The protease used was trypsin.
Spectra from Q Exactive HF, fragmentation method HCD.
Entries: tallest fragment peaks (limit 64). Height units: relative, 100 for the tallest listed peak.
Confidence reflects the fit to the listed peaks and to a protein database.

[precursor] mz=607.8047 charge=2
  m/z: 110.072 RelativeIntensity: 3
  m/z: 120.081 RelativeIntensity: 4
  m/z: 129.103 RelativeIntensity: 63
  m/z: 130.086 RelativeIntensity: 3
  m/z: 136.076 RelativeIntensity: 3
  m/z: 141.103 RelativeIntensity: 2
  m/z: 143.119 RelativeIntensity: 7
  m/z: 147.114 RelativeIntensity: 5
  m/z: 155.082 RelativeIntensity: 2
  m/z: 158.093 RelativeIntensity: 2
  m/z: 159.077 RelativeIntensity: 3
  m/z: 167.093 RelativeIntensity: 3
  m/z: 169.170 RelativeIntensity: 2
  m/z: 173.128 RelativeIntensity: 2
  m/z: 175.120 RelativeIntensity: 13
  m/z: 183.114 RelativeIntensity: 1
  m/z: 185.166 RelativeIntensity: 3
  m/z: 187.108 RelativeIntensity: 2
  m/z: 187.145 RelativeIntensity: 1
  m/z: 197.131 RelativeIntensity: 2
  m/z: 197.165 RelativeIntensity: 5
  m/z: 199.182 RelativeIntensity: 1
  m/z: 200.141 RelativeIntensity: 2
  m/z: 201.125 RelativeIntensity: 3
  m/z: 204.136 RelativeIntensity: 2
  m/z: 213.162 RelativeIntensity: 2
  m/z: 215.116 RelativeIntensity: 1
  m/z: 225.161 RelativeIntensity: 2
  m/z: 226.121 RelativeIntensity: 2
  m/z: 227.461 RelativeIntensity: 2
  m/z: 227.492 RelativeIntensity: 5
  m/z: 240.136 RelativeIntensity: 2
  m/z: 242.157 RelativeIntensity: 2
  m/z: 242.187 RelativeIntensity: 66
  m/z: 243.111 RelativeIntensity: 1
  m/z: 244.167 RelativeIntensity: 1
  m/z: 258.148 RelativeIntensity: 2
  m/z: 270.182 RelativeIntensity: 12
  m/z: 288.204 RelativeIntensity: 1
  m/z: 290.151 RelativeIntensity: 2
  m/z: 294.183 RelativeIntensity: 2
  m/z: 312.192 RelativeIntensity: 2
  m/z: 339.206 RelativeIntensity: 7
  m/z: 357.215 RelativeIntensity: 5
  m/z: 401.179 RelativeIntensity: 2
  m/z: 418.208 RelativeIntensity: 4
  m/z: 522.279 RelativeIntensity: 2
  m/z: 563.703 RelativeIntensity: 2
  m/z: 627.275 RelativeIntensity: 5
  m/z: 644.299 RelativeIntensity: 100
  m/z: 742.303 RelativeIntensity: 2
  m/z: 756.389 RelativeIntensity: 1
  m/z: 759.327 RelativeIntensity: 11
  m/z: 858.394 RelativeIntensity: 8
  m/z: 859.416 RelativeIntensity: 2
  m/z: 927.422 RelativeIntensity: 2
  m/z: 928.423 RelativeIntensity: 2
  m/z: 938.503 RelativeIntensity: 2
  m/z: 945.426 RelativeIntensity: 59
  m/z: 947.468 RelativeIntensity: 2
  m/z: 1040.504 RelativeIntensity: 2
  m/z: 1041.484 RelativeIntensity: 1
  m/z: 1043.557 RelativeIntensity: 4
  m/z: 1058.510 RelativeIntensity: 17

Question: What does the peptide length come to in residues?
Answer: It contains 10 residues.

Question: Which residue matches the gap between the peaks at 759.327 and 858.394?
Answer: The spacing comes out at 99.067. That corresponds to valine (V), residue mass 99.068.

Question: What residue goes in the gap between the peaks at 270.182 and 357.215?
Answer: Observed 87.033, residue mass 87.032, matched to serine (S).

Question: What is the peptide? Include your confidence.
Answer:
1. (cam)-VLSVDPENER (good, 85%)

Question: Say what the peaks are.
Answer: 644.30: y5, 242.19: a2, 129.10: a1, 945.43: y8, 1058.51: y9, 175.12: y1, 270.18: b2, 759.33: y6, 858.39: y7, 339.21: b3-H2O, 357.22: b3, 627.28: y5-NH3, 418.21: y3, 201.13: internal LS, 1040.50: b9, 401.18: y3-NH3, 173.13: internal LS-CO, 187.11: internal SV, 927.42: y8-H2O, 158.09: y1-NH3, 742.30: y6-NH3, 1041.48: y9-NH3, 183.11: internal LS-H2O

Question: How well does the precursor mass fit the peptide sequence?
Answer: The mass error is +0.8 ppm, as the calculated m/z is 607.8042.